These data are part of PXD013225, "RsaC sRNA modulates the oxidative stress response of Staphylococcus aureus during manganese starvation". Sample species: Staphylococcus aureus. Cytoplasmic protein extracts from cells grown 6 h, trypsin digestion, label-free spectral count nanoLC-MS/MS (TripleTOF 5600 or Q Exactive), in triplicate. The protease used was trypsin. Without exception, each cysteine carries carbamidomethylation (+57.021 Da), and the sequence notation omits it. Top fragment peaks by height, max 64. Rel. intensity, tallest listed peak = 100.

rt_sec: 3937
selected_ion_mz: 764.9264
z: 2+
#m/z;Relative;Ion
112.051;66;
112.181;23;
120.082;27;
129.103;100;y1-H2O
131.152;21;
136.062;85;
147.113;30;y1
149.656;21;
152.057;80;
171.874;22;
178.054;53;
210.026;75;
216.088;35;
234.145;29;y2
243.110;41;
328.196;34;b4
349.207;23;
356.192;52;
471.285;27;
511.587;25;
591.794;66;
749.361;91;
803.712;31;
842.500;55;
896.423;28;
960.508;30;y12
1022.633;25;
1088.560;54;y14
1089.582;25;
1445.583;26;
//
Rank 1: KGAAIGAGTAGLAGGAASK
Estimated confidence: 0.90
Modified residues: none
Monoisotopic mass: 1527.8369 Da
Precursor mass error: +0.9 ppm
Intensity explained: 21%
Protein's organism: Staphylococcus aureus
Precursor neutral mass: 1527.838 Da
Order not shown by the fragments: K1-A4, G6-A7, G8-A17